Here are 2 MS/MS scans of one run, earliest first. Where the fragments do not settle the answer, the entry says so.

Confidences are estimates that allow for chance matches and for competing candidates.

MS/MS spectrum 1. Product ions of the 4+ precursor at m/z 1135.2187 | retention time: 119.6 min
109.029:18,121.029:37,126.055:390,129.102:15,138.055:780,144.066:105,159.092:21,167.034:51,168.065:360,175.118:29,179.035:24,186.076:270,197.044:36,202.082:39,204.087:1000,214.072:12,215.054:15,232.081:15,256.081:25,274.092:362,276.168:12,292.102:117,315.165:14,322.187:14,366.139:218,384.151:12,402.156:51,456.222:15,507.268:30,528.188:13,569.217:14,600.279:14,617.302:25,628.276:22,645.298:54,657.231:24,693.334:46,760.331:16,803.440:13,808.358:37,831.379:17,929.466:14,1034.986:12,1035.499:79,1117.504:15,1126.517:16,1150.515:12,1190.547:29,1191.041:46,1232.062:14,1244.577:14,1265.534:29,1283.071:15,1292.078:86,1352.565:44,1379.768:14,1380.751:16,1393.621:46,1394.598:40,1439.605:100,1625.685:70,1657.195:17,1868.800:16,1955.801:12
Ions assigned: HexNAc fragment = 138.055, HexNAc fragment = 144.066, immonium W = 159.092, HexNAc-2H2O = 168.065, y1+ = 175.118, HexNAc-H2O = 186.076, HexNAc = 204.087, NeuAc-H2O = 274.092, b2+ = 276.168, NeuAc = 292.102, HexHexNAc = 366.139, int(YGY) = 384.151, Hex2HexNAc = 528.188, y5-NH3+ = 628.276, y5+ = 645.298, HexHexNAcNeuAc = 657.231, y6+ = 760.331, b6+ = 803.440, b9-NH3+ = 1117.504, Y0++ = 1190.547, Y0++ isotope = 1191.041, Y1++ = 1292.078, Y2++ = 1393.621
Peptide: FKLDWLGN(HexNAc6Hex4NeuAc1)C(cam)SGLNDDSYGYR [0.90]
Elemental formula: C188H285N35O92S
Calculated monoisotopic mass: 4536.8419 Da
Species: Mus musculus
Order not shown by the fragments: F1-K2, L3-L6, G7-D14, S16-Y19

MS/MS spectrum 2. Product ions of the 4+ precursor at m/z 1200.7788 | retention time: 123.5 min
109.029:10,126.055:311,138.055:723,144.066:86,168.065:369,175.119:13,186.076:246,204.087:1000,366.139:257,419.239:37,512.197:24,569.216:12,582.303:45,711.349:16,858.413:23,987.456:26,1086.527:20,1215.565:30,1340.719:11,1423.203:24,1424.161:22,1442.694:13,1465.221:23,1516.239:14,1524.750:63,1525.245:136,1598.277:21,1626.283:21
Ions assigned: none
Peptide: not identified

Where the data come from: Source species: Mus musculus. Recorded for this sample: genotype: wild type; material: forebrain; extract: integral membrane fraction (carbonate-extracted); time: adult. Proteolytic enzyme: trypsin.